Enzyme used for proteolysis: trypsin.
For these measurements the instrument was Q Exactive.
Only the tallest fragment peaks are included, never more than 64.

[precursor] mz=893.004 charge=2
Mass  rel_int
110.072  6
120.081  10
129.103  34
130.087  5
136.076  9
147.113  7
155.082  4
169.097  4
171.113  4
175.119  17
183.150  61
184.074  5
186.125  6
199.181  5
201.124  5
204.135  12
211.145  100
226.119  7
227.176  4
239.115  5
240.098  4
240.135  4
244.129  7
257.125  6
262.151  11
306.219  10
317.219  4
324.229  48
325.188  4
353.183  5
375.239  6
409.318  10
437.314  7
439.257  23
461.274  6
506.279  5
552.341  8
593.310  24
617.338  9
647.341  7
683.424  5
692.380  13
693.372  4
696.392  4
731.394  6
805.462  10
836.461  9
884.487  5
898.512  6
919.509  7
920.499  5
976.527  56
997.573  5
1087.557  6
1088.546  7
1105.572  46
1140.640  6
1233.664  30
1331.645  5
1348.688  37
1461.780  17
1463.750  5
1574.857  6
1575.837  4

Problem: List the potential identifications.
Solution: LPIIDKEGNLVSMISR (0.99)

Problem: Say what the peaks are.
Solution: 175.12 -> y1; 183.15 -> a2; 199.18 -> internal II-CO; 201.12 -> internal IS; 211.15 -> b2; 227.18 -> internal II; 244.13 -> internal DK; 262.15 -> y2; 306.22 -> b3-H2O; 324.23 -> b3; 375.24 -> y3; 409.32 -> a4; 437.31 -> b4; 439.26 -> internal PIID; 506.28 -> y4; 552.34 -> b5; 593.31 -> y5; 617.34 -> y11^2+; 692.38 -> y6; 696.39 -> internal PIIDKE; 731.39 -> y13^2+; 805.46 -> y7; 836.46 -> y15^2+; 884.49 -> prec-NH3^2+; 919.51 -> y8; 976.53 -> y9; 1087.56 -> y10-H2O; 1088.55 -> y10-NH3; 1105.57 -> y10; 1233.66 -> y11; 1348.69 -> y12; 1461.78 -> y13; 1574.86 -> y14